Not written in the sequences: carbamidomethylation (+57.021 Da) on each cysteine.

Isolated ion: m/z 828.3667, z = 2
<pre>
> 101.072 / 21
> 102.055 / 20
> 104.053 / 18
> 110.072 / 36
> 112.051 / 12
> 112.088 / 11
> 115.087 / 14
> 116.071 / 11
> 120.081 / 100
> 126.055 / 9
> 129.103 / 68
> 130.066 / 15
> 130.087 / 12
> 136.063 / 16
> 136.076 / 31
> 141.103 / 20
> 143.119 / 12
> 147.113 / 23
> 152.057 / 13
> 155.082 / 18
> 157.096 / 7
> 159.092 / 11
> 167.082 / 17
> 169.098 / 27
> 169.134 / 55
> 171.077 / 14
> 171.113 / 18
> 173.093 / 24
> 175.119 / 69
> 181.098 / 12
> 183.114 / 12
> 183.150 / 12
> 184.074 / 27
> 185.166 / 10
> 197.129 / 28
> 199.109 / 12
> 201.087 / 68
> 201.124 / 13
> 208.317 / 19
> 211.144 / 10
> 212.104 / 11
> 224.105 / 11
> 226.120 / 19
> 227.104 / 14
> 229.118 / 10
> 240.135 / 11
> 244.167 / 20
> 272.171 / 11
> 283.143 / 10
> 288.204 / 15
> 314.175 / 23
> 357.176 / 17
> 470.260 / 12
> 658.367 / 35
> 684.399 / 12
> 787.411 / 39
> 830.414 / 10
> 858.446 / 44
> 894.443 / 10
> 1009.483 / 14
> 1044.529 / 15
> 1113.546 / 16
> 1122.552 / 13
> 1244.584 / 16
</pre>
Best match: AELMS(+79.97)WAEGNQALR - very strong, 99%
Modifications: phosphorylation on S5; Monoisotopic mass: 1654.7175 Da; Precursor error: +0.8 ppm; Backbone bonds with an ion: 8 of 13; Order taken from the database: A1-E2, M4-S5, G9-A12
Peak annotations:
<pre>
> 101.072 / 21 immonium Q
> 102.055 / 20 immonium E
> 104.053 / 18 immonium M
> 110.072 / 36 unknown
> 112.051 / 12 unknown
> 112.088 / 11 immonium R-NH3
> 115.087 / 14 unknown
> 116.071 / 11 unknown
> 120.081 / 100 unknown
> 126.055 / 9 unknown
> 129.103 / 68 unknown
> 130.066 / 15 unknown
> 130.087 / 12 unknown
> 136.063 / 16 unknown
> 136.076 / 31 unknown
> 141.103 / 20 unknown
> 143.119 / 12 unknown
> 147.113 / 23 unknown
> 152.057 / 13 unknown
> 155.082 / 18 unknown
> 157.096 / 7 unknown
> 159.092 / 11 immonium W
> 167.082 / 17 unknown
> 169.098 / 27 unknown
> 169.134 / 55 unknown
> 171.077 / 14 unknown
> 171.113 / 18 unknown
> 173.093 / 24 a2
> 175.119 / 69 y1
> 181.098 / 12 unknown
> 183.114 / 12 unknown
> 183.150 / 12 unknown
> 184.074 / 27 unknown
> 185.166 / 10 unknown
> 197.129 / 28 unknown
> 199.109 / 12 unknown
> 201.087 / 68 b2
> 201.124 / 13 unknown
> 208.317 / 19 unknown
> 211.144 / 10 unknown
> 212.104 / 11 unknown
> 224.105 / 11 unknown
> 226.120 / 19 unknown
> 227.104 / 14 unknown
> 229.118 / 10 unknown
> 240.135 / 11 unknown
> 244.167 / 20 unknown
> 272.171 / 11 unknown
> 283.143 / 10 unknown
> 288.204 / 15 y2
> 314.175 / 23 b3
> 357.176 / 17 unknown
> 470.260 / 12 unknown
> 658.367 / 35 y6
> 684.399 / 12 unknown
> 787.411 / 39 y7
> 830.414 / 10 unknown
> 858.446 / 44 y8
> 894.443 / 10 unknown
> 1009.483 / 14 unknown
> 1044.529 / 15 y9
> 1113.546 / 16 y10-H3PO4
> 1122.552 / 13 unknown
> 1244.584 / 16 y11-H3PO4
</pre>

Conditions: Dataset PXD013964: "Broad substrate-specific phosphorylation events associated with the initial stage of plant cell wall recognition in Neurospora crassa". Species: Neurospora crassa. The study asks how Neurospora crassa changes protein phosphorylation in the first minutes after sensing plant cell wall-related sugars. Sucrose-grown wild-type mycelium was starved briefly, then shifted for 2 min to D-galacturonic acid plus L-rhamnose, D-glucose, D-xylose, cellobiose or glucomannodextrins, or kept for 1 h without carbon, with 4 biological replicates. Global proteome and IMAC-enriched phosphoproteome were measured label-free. Experimental condition: strain: FGSC 2489; genotype: wild type; medium: Vogel's salts, pre-grown on 2% sucrose; treatment: no carbon; time: 1 hour; extract: IMAC phosphopeptide enrichment. The measurements were made on Q Exactive.